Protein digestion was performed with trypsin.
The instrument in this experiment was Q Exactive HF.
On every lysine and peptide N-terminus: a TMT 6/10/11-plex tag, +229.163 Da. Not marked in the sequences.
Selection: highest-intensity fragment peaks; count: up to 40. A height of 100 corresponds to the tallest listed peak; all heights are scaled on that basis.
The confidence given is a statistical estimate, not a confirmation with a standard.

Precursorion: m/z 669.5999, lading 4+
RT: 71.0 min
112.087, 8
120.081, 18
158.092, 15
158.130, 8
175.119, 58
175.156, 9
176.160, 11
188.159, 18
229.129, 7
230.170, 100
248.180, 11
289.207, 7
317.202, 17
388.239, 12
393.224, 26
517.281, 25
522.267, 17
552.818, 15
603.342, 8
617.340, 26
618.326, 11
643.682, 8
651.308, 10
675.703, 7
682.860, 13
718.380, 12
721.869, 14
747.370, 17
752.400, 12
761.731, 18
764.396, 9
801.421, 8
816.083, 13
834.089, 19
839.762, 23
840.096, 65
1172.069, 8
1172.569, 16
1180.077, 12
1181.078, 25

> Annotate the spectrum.
175.119 -> y1, 393.224 -> y3, 522.267 -> y4, 651.308 -> y5, 721.869 -> y10^2, 643.682 -> y12^3, 317.202 -> b1, 388.239 -> b2, 517.281 -> b3, 618.326 -> b4, 747.370 -> b5, 552.818 -> b6^2, 617.340 -> b7^2, 682.860 -> b8^2, 718.380 -> b9^2, 675.703 -> b12^3, 761.731 -> b14^3, 158.092 -> y1-NH3, 229.129 -> y2-NH3, 289.207 -> a1, 112.087 -> immonium R-NH3, 120.081 -> immonium F, 230.170 -> tag ion

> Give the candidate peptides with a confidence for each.
SAETEKEMATMKEEFAR [high, 99%]

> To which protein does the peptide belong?
Myosin-7 (MYH7, Q8MJU9), residues 842 to 858.

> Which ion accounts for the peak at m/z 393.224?
The peak at m/z 393.224 belongs to y3, i.e. the last 3 residues (FAR), charge 1+.

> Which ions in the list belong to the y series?
y1, y3, y4, y5, y10 and y12.